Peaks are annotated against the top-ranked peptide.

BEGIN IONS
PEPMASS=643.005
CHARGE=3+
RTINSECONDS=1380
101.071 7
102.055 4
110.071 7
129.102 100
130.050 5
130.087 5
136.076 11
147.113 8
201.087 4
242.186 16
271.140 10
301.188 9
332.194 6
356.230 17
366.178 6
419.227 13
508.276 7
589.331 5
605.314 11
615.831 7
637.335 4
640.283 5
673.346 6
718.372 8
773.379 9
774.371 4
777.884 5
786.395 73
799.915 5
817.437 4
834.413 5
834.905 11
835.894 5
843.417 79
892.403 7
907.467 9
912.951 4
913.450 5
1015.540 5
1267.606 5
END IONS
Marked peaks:
101.07,imm(Q)
102.06,imm(E)
129.10,y_1-H2O
130.09,y_1-NH3
147.11,y_1
201.09,internal EA
242.19,b_2
332.19,y_3
356.23,b_3
419.23,y_4
589.33,y_6
605.31,y_16³⁺
615.83,y_11²⁺
637.34,parent-NH3³⁺
673.35,y_12²⁺
718.37,y_7
777.88,y_14-NH3²⁺
786.40,y_14²⁺
817.44,y_8
834.41,y_15-H2O²⁺
834.91,y_15-NH3²⁺
843.42,y_15²⁺
907.47,y_16²⁺
Sequence: IKNPEDRAWVEAVSGQK
Confidence in the match: 0.98
Modified residues: none | Chemical formula: C84H135N25O27 | Calculated monoisotopic mass: 1925.9959 Da | Share of listed intensity explained: 79% | Backbone bonds with an ion: 11 of 16 | Source protein: NUDIX hydrolase (Amuc_0278, B2UMR4) | Position in protein: 87-103 | Residues whose order the peaks leave open: P4-E5, R7-W9, A12-V13, G15-Q16

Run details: The biological source of the sample is Akkermansia muciniphila ATCC BAA-835. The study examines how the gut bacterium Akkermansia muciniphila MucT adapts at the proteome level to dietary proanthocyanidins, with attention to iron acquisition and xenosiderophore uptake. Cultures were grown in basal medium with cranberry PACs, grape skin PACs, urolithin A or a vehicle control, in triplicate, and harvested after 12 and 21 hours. Conditions of this sample: strain: MucT (ATCC BAA-835); material: cells; medium: basal medium; treatment: vehicle control; time: 21 h. Digestion enzyme: trypsin. The spectra come from Orbitrap Exploris 480, and fragmentation was by HCD.